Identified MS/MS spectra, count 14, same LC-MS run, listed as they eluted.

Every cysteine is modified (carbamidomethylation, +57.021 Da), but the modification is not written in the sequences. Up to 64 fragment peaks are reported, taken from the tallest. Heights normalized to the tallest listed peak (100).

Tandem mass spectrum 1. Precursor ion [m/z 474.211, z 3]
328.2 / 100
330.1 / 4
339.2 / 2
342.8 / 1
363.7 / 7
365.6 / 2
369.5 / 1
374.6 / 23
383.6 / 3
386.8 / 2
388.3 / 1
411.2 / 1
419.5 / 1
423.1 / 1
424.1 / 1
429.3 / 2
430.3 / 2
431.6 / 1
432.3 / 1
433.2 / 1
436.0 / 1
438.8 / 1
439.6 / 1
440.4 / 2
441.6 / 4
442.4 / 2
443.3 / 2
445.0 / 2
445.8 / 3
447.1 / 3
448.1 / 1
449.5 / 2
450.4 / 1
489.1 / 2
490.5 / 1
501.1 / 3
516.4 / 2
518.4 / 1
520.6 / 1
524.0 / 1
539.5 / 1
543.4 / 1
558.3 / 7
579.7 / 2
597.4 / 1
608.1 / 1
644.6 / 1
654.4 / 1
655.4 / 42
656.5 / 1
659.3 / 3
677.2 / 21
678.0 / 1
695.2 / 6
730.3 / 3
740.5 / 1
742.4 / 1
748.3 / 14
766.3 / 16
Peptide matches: {"M[+15.9949]ETETSAPGEQPK": "probable, 90%"}
Modifications: oxidation on M1
Share of listed intensity explained: 76%
Peak labels: y4 = 501.1 | y5 = 558.3 | y6 = 655.4 | y6++ = 328.2 | y7++ = 363.7 | b6 = 695.2 | b7 = 766.3 | b7++ = 383.6 | b6-H2O = 677.2 | b6-H2O++ = 339.2 | b7-H2O = 748.3 | b7-H2O++ = 374.6 | y6 13C = 656.5

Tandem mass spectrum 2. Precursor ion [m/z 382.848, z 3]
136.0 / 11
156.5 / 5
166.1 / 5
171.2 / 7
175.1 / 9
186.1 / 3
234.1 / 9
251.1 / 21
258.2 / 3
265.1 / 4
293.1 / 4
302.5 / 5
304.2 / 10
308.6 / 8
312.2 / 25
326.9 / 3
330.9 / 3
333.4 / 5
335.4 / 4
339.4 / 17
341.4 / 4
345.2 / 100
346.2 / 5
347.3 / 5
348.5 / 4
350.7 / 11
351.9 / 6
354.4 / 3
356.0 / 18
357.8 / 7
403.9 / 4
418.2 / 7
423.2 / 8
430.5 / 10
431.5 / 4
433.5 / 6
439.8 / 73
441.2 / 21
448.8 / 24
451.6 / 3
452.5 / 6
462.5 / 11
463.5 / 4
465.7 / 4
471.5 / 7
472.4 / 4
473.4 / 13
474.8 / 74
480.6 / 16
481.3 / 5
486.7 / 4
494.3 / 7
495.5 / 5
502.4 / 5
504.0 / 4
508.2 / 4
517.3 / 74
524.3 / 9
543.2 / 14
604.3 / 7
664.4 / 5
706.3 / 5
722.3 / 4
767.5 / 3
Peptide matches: {"IHEYYEHR": "confident, 99%"}
Modifications: none
Share of listed intensity explained: 41%
Peak labels: y1 = 175.1 | y2 = 312.2 | y3 = 441.2 | y4 = 604.3 | y5 = 767.5 | y6++ = 448.8 | y7++ = 517.3 | b2 = 251.1 | b4 = 543.2 | b5 = 706.3 | b6++ = 418.2 | b7++ = 486.7 | y3-H2O = 423.2 | y6-H2O++ = 439.8 | b2-NH3 = 234.1 | Imm-Y = 136.0

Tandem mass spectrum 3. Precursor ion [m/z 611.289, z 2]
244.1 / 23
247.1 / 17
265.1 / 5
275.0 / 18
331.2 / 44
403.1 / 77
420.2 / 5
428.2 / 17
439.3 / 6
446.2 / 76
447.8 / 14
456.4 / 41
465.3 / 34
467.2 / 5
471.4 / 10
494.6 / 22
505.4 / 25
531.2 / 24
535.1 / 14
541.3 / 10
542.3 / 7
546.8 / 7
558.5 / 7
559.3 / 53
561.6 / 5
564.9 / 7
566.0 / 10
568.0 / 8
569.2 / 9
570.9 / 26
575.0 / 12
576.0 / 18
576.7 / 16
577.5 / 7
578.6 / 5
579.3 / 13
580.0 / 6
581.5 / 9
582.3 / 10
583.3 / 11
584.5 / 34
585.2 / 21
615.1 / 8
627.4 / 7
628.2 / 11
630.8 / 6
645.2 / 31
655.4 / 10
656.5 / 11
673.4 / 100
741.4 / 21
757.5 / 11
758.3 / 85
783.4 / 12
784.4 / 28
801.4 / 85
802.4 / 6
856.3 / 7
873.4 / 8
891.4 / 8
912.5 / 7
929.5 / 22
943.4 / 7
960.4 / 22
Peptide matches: {"EYQQNIDSPK": "confident, 99%"}
Modifications: none
Share of listed intensity explained: 60%
Peak labels: y2 = 244.1 | y3 = 331.2 | y4 = 446.2 | y5 = 559.3 | y6 = 673.4 | y7 = 801.4 | y8 = 929.5 | y8++ = 465.3 | y9++ = 546.8 | b7 = 891.4 | y5-H2O = 541.3 | y6-H2O = 655.4 | y7-H2O = 783.4 | y7-NH3 = 784.4 | y8-NH3 = 912.5 | b3-H2O = 403.1 | b4-H2O = 531.2 | b5-H2O = 645.2 | b6-H2O = 758.3 | b7-H2O = 873.4 | b8-H2O = 960.4 | a2 = 265.1 | y7 13C = 802.4

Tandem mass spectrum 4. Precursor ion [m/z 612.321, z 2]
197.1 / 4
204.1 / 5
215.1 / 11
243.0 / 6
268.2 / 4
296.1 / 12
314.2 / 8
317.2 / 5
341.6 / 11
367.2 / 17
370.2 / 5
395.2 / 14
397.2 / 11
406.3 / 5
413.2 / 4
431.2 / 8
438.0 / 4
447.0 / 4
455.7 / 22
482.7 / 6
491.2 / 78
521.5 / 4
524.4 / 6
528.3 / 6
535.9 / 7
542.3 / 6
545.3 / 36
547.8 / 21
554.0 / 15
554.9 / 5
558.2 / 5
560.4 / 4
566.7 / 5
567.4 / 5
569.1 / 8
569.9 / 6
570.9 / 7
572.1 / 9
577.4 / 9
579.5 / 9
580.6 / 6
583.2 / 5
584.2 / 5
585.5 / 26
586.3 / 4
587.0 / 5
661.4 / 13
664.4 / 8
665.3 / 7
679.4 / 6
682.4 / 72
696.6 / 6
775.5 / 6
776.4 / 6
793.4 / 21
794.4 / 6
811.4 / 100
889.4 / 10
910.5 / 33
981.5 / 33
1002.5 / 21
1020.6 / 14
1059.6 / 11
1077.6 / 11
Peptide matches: {"EIAVEHNNLGK": "confident, 99%"}
Modifications: none
Share of listed intensity explained: 75%
Peak labels: y2 = 204.1 | y3 = 317.2 | y4 = 431.2 | y5 = 545.3 | y6 = 682.4 | y6++ = 341.6 | y7 = 811.4 | y7++ = 406.3 | y8 = 910.5 | y8++ = 455.7 | y9 = 981.5 | y9++ = 491.2 | y10++ = 547.8 | b3 = 314.2 | b4 = 413.2 | b5 = 542.3 | b6 = 679.4 | b7 = 793.4 | b9 = 1020.6 | y5-NH3 = 528.3 | y6-H2O = 664.4 | b3-H2O = 296.1 | b4-H2O = 395.2 | b5-H2O = 524.4 | b6-H2O = 661.4 | b7-H2O = 775.5 | b7-NH3 = 776.4 | b8-H2O = 889.4 | b9-H2O = 1002.5 | b10-H2O = 1059.6 | a2 = 215.1 | b7++ or y7-H2O++ = 397.2 | b10 or y10-NH3 = 1077.6

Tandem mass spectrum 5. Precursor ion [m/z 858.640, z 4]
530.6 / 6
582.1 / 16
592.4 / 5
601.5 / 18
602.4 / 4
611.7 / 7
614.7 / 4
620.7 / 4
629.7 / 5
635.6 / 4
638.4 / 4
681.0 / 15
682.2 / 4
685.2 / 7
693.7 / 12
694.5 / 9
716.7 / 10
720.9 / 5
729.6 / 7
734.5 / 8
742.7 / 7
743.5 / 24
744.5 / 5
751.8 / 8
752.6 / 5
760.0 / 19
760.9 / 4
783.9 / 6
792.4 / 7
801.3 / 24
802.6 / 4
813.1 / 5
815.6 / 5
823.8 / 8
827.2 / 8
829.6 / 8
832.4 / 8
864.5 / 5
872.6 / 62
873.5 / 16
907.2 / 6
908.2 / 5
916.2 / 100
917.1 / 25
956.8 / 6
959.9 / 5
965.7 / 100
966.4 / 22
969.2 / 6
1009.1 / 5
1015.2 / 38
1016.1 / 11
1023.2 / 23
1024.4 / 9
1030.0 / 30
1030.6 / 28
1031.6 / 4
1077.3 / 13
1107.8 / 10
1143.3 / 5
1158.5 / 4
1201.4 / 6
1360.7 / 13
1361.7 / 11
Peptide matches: {"QSEPNSM[+15.9949]DKNAGQVVSPQSAPACAENKNDVSR": "probable, 90%"}
Modifications: oxidation on M7
Share of listed intensity explained: 53%
Peak labels: y7 = 832.4 | y12 = 1360.7 | y12++ = 681.0 | y13++ = 716.7 | y14++ = 760.0 | y16++ = 872.6 | y16+++ = 582.1 | y17++ = 916.2 | y18++ = 965.7 | y19++ = 1015.2 | y21++ = 1107.8 | y22++ = 1143.3 | y29+++ = 1030.0 | b15++ = 801.3 | b11-NH3 = 1201.4 | y12 13C = 1361.7

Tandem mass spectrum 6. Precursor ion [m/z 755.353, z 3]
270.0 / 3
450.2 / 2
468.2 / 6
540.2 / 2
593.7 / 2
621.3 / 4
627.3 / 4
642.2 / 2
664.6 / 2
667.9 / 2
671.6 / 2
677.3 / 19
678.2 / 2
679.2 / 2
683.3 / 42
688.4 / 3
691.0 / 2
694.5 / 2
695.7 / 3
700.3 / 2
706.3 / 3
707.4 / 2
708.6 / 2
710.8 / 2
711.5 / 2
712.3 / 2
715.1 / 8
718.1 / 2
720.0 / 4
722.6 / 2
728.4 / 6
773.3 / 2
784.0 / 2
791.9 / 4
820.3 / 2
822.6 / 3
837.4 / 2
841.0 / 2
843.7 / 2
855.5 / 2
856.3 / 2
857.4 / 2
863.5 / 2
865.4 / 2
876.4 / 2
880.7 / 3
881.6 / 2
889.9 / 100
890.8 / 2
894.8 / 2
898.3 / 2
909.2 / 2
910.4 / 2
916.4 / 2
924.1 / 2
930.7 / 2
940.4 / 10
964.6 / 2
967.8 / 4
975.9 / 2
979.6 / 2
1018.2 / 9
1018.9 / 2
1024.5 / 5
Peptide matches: {"ESPATPVSFQAATTSTMSDHAK": "probable, 90%"}
Modifications: none
Share of listed intensity explained: 58%
Taxon: Mus musculus
Peak labels: y6 = 688.4 | y15++ = 791.9 | y17++ = 889.9 | y18++ = 940.4 | y19++ = 975.9 | y20+++ = 683.3 | y20-H2O+++ = 677.3 | b5-H2O = 468.2

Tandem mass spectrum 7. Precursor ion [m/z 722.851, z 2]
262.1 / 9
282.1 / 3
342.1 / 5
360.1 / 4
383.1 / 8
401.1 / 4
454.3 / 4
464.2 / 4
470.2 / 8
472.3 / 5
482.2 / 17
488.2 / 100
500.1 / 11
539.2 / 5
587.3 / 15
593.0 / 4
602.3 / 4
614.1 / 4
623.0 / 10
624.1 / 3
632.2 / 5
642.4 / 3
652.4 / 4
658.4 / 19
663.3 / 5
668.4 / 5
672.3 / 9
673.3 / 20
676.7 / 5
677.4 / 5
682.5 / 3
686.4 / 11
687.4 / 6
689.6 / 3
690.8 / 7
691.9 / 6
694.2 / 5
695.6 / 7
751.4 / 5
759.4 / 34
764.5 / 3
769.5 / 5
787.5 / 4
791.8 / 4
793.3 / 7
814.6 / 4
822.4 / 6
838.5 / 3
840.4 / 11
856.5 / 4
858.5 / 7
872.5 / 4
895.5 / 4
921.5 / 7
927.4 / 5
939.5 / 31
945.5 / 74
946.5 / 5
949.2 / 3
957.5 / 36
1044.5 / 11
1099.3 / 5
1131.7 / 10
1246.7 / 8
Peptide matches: {"TPDSVWTAVPEDK": "confident, 99%"}
Modifications: none
Share of listed intensity explained: 71%
Peak labels: y2 = 262.1 | y4 = 488.2 | y5 = 587.3 | y6 = 658.4 | y7 = 759.4 | y8 = 945.5 | y9 = 1044.5 | y10 = 1131.7 | y11 = 1246.7 | y12++ = 672.3 | b4 = 401.1 | b5 = 500.1 | b6 = 686.4 | b7 = 787.5 | b8 = 858.5 | b9 = 957.5 | y4-H2O = 470.2 | y8-H2O = 927.4 | b4-H2O = 383.1 | b5-H2O = 482.2 | b6-H2O = 668.4 | b7-H2O = 769.5 | b8-H2O = 840.4 | b9-H2O = 939.5 | a5 = 472.3 | y8 13C = 946.5

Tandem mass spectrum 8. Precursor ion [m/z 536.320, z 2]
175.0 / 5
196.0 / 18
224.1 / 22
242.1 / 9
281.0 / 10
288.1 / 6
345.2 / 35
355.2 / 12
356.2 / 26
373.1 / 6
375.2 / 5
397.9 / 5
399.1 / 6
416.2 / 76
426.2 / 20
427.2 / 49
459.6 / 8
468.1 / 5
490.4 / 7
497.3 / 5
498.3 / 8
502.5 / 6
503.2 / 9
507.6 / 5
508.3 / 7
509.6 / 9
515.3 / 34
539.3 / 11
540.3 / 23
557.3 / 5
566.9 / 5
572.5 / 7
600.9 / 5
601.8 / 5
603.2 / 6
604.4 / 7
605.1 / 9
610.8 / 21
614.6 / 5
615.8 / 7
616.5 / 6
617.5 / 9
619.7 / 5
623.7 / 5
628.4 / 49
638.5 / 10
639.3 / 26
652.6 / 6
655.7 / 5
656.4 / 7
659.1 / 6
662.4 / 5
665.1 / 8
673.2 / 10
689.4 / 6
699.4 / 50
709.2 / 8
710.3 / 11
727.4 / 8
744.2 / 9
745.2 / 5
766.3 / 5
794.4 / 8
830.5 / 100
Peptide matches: {"QLMALVAGLR": "confident, 99%"}
Modifications: none
Share of listed intensity explained: 68%
Peak labels: y1 = 175.0 | y2 = 288.1 | y4 = 416.2 | y5 = 515.3 | y6 = 628.4 | y7 = 699.4 | y8 = 830.5 | b2 = 242.1 | b3 = 373.1 | b5 = 557.3 | b6 = 656.4 | b7 = 727.4 | y4-NH3 = 399.1 | y5-H2O = 497.3 | y5-NH3 = 498.3 | b2-H2O = 224.1 | b3-H2O = 355.2 | b3-NH3 = 356.2 | b4-H2O = 426.2 | b4-NH3 = 427.2 | b5-H2O = 539.3 | b5-NH3 = 540.3 | b6-NH3 = 639.3 | b7-NH3 = 710.3 | b8-H2O = 766.3 | y3 or a3 = 345.2

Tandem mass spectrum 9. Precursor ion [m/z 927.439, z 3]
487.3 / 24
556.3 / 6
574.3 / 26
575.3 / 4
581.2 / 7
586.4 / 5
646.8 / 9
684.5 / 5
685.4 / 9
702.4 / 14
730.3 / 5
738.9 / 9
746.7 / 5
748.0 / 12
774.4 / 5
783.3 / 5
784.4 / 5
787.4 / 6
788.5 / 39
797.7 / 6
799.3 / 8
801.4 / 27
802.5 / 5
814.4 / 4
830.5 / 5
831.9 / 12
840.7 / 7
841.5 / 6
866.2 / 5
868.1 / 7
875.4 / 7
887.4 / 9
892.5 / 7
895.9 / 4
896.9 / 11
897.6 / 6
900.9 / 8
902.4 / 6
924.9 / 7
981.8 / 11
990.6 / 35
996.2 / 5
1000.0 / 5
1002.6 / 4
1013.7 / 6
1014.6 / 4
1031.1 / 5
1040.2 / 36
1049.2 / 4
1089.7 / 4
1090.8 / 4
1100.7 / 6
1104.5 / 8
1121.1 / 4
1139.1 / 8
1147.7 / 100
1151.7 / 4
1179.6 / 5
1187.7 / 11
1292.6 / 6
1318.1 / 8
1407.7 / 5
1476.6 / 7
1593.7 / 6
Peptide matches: {"TGPLGCSNYDNLDSVSSVLVQSPENK": "probable, 90%"}
Modifications: only the fixed ones
Share of listed intensity explained: 71%
Peak labels: y4 = 487.3 | y5 = 574.3 | y6 = 702.4 | y7 = 801.4 | y10 = 1100.7 | y11 = 1187.7 | b6 = 586.4 | b8 = 787.4 | b11 = 1179.6 | b12 = 1292.6 | b12++ = 646.8 | b13 = 1407.7 | b14++ = 748.0 | b15 = 1593.7 | b19++ = 990.6 | b20++ = 1040.2 | b21++ = 1104.5 | b22++ = 1147.7 | y5-H2O = 556.3 | y6-H2O = 684.5 | y6-NH3 = 685.4 | y7-H2O = 783.3 | y8-NH3 = 897.6 | b14-H2O = 1476.6 | b14-H2O++ = 738.9 | b15-H2O++ = 788.5 | b16-H2O++ = 831.9 | b17-H2O++ = 875.4 | b18-H2O++ = 924.9 | b20-H2O++ = 1031.1 | y5 13C = 575.3 | y7 13C = 802.5

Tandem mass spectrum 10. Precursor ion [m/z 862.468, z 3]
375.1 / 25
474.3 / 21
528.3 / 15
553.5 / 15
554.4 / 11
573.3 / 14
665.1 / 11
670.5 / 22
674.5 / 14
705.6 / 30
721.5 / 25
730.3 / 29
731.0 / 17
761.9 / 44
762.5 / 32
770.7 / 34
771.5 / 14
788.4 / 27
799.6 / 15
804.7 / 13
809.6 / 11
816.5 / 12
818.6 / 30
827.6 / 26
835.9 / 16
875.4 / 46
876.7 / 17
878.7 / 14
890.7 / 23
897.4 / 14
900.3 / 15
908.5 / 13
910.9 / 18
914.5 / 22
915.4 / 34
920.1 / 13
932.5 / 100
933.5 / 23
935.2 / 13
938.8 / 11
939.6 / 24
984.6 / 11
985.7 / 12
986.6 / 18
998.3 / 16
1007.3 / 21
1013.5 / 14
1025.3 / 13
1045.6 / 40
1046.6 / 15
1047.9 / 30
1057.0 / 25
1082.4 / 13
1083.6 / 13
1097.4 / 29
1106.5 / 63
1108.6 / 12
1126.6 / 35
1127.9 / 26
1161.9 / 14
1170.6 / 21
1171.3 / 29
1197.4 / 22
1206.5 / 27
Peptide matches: {"LQDQALKESIPFAVIGSNTVVEAR": "confident, 99%"}
Modifications: none
Share of listed intensity explained: 50%
Peak labels: y3 = 375.1 | y4 = 474.3 | y5 = 573.3 | y6 = 674.5 | y7 = 788.4 | y8 = 875.4 | y9 = 932.5 | y10 = 1045.6 | y14++ = 730.3 | b9 = 1013.5 | b10 = 1126.6 | b14++ = 770.7 | b15++ = 827.6 | b21++ = 1106.5 | b22++ = 1170.6 | y9-H2O = 914.5 | y9-NH3 = 915.4 | b8-H2O = 908.5 | b10-H2O = 1108.6 | b14-H2O++ = 761.9 | b15-H2O++ = 818.6 | b13++ or y14-H2O++ = 721.5 | y9 13C = 933.5 | y10 13C = 1046.6

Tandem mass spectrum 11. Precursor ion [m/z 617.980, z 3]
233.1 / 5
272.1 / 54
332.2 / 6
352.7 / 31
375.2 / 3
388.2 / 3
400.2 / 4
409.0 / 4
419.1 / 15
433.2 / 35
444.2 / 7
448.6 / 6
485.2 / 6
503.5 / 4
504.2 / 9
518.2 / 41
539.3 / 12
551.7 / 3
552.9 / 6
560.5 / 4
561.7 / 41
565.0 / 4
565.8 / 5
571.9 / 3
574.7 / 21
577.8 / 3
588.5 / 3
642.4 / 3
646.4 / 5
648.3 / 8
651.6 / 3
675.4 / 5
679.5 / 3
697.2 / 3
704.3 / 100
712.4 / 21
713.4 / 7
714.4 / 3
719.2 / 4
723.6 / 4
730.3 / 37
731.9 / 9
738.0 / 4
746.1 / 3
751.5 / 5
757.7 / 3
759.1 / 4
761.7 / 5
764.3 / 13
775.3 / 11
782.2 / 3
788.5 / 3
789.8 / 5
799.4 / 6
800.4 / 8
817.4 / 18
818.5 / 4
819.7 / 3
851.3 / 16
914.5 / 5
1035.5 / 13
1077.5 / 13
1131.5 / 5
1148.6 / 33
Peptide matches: {"EFILNISPYAPYGDPR": "confident, 99%"}
Modifications: none
Share of listed intensity explained: 69%
Peak labels: y2 = 272.1 | y4 = 444.2 | y6 = 704.3 | y6++ = 352.7 | y7 = 775.3 | y7++ = 388.2 | y9 = 1035.5 | y9++ = 518.2 | y10++ = 561.7 | y12++ = 675.4 | y13++ = 731.9 | y14++ = 788.5 | b6 = 730.3 | b7 = 817.4 | b8 = 914.5 | b9 = 1077.5 | b9++ = 539.3 | b10 = 1148.6 | b10++ = 574.7 | b4-H2O = 485.2 | b6-H2O = 712.4 | b7-H2O = 799.4 | b7-NH3 = 800.4 | b10-NH3 = 1131.5 | b10-H2O++ = 565.8 | b7 13C = 818.5

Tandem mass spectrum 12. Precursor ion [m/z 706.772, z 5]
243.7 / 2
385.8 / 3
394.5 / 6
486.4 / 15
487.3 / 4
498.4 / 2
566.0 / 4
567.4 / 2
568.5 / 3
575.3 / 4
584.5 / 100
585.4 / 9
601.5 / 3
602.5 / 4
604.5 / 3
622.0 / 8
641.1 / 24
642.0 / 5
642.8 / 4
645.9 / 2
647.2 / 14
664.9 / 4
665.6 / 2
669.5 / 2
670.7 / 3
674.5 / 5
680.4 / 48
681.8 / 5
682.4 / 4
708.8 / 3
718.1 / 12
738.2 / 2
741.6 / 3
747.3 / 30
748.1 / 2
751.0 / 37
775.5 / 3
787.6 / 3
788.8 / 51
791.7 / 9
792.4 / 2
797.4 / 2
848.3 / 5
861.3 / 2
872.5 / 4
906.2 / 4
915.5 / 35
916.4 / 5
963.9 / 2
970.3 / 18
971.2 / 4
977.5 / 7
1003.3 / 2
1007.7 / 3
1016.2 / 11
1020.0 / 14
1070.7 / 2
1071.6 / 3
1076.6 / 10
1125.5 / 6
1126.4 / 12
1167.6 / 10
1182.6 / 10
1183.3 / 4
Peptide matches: {"AKDRHDLIAGIDEFLDEVIVLPPGEWDPTIR": "probable, 90%"}
Modifications: none
Share of listed intensity explained: 68%
Taxon: Mus musculus
Peak labels: y4 = 486.4 | y5 = 601.5 | y9 = 1070.7 | y10 = 1167.6 | y10++ = 584.5 | y13++ = 747.3 | b14++ = 791.7 | b17++ = 970.3 | b17+++ = 647.2 | b18++ = 1020.0 | b18+++ = 680.4 | b20++ = 1125.5 | b20+++ = 751.0 | b21+++ = 788.8 | b25+++ = 915.5 | y11++ or b17-H2O+++ = 641.1 | b13++ or b19+++ = 718.1

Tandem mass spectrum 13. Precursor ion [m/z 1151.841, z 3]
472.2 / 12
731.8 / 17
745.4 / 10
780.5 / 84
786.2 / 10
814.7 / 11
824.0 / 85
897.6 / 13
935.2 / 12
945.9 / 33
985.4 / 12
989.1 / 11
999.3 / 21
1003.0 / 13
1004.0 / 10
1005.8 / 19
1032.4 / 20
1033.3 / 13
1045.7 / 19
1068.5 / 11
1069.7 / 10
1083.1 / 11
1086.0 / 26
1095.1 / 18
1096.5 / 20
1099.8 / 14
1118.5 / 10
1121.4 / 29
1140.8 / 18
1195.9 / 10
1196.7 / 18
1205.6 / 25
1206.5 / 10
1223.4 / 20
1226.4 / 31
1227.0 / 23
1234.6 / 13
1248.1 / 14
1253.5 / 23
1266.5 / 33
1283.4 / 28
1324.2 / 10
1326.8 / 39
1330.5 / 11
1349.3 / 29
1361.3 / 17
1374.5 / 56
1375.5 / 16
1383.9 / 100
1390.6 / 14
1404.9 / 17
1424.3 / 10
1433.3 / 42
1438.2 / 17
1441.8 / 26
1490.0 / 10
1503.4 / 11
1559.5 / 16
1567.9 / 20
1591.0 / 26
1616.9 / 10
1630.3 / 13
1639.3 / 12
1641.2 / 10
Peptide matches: {"SSVSDLVNSLTSEMLMLSPGSEEDEAHEGCSR": "probable, 90%"}
Modifications: only the fixed ones
Share of listed intensity explained: 42%
Peak labels: y6 = 745.4 | y13++ = 731.8 | y14 = 1559.5 | y14++ = 780.5 | y15++ = 824.0 | y17++ = 945.9 | y22++ = 1226.4 | y23++ = 1283.4 | y24++ = 1326.8 | y25++ = 1383.9 | y26++ = 1433.3 | y27++ = 1490.0 | y29++ = 1591.0 | y25-H2O++ = 1374.5

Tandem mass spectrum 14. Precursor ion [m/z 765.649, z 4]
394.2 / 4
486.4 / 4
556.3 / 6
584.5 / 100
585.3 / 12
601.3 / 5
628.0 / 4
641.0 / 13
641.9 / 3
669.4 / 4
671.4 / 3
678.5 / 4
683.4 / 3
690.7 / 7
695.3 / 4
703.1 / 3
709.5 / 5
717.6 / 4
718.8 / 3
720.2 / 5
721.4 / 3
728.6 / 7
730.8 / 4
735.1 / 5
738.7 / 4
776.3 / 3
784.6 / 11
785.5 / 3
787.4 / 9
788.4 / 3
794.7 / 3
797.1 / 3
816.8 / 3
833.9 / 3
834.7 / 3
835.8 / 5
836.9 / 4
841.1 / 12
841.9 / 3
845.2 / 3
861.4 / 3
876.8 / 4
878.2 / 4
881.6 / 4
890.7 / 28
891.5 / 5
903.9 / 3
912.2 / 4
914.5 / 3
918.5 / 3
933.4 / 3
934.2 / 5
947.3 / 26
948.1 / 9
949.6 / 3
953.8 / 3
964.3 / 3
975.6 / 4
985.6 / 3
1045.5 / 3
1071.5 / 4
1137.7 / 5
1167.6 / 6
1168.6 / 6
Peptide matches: {"HDLIAGIDEFLDEVIVLPPGEWDPTIR": "confident, 99%"}
Modifications: none
Share of listed intensity explained: 51%
Taxon: Mus musculus
Peak labels: y4 = 486.4 | y5 = 601.3 | y6 = 787.4 | y10 = 1167.6 | y10++ = 584.5 | y11++ = 641.0 | y16++ = 918.5 | b14++ = 784.6 | b15++ = 841.1 | b16++ = 890.7 | b17++ = 947.3 | y6 13C = 788.4

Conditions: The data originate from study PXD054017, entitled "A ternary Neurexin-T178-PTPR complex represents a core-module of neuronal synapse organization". The study's record names Mus musculus and Rattus norvegicus. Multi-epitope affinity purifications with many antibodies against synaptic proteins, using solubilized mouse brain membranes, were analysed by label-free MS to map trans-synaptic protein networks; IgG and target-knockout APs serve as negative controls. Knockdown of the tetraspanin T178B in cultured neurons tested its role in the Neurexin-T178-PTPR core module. The sample: material: brain membrane fraction; treatment: affinity purification with anti-TAFA2; method: Orbitrap Elite, CID top10. Proteolysis: trypsin. Fragmentation used: CID. Fragment tolerance: 0.5 m/z.